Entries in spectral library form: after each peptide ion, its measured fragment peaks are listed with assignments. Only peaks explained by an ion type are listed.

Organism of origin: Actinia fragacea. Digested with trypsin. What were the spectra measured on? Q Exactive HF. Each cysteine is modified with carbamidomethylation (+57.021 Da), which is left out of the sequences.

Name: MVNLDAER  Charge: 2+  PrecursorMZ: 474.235
717.350 [9999] y6
203.121 [9355] a2
175.119 [3288] y1
104.053 [2873] imm(M)
375.198 [2795] y3
490.224 [2265] y4
816.418 [2196] y7
603.308 [2115] y5
231.116 [1677] b2
700.323 [1442] y6-NH3
200.139 [764] internal NL-CO
345.159 [753] b3
102.055 [735] imm(E)
214.118 [704] internal VN
228.134 [535] internal NL
158.092 [427] y1-NH3
Probability correct: 99%

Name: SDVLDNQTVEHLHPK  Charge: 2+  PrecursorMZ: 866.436
244.165 [9999] y2
302.134 [6940] b3
960.523 [4425] y8
1317.654 [4253] y11
1488.698 [3523] b13
381.223 [3204] y3
1202.619 [3087] y10
129.102 [2575] y1-H2O
631.364 [2340] y5
203.066 [2230] b2
760.405 [2199] y6
857.919 [2117] parent-NH3^2
1351.647 [1756] b12
1430.734 [1599] y12
601.816 [1521] y10^2
1088.582 [1511] y9
859.472 [1444] y7
1071.547 [1438] y9-NH3
494.307 [1383] y4
659.328 [1378] y11^2
1471.682 [1279] b13-NH3
328.186 [1270] internal DVL
226.155 [1237] y2-H2O
716.370 [1188] y12^2 M+1
707.352 [1179] y12-NH3^2
715.870 [1158] y12^2
274.138 [1142] a3
147.112 [1083] y1
512.233 [1056] b5-H2O
1300.636 [1053] y11-NH3
415.216 [972] b4
765.406 [898] y13^2
235.117 [786] internal HP
Probability correct: 99%

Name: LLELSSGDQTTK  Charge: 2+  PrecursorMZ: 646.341
199.180 [9999] a2
823.377 [7901] y8
227.175 [7081] b2
243.133 [6495] internal LE
215.138 [6169] internal LE-CO
1065.503 [5909] y10
356.217 [4370] b3
736.345 [3764] y7
649.315 [2247] y6
129.102 [1349] y1-H2O
477.266 [1341] y4
225.123 [1315] internal LE-H2O
1047.493 [1199] y10-H2O
147.113 [1152] y1
201.123 [1135] internal LS
349.207 [861] y3
1178.582 [793] y11
805.366 [757] y8-H2O
173.128 [588] internal LS-CO
248.159 [560] y2
460.237 [513] y4-NH3
101.071 [473] imm(Q)
338.207 [460] b3-H2O
130.086 [453] y1-NH3
469.300 [450] b4
102.055 [405] imm(E)
592.291 [386] y5
Probability correct: 99%

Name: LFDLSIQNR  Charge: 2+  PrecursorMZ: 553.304
120.081 [9999] imm(F)
845.445 [8946] y7
233.164 [5273] a2
617.335 [5232] y5
730.418 [3343] y6
376.185 [2483] b3
175.119 [2359] y1
992.515 [2320] y8
261.160 [1981] b2
101.071 [1467] imm(Q)
530.304 [1249] y4
417.219 [1086] y3
Probability correct: 99%

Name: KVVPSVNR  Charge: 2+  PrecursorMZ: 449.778
572.313 [9999] y5
671.381 [5185] y6
770.449 [2438] y7
327.238 [1340] b3
175.119 [1064] y1
309.228 [975] b3-H2O
101.107 [846] a1
211.144 [799] b2-NH3
286.660 [791] y5^2
299.243 [750] a3
555.286 [647] y5-NH3
210.159 [543] b2-H2O
475.262 [485] y4
228.170 [477] b2
200.175 [361] a2
310.212 [331] b3-NH3
554.301 [255] y5-H2O
654.357 [220] y6-NH3
441.263 [201] parent-NH3^2
336.195 [195] y6^2
158.092 [185] y1-NH3
272.135 [179] y2-NH3
653.369 [132] y6-H2O
167.081 [131] internal PS-H2O
185.092 [119] internal PS
112.087 [115] imm(R-NH3)
398.203 [107] internal PSVN
Probability correct: 99%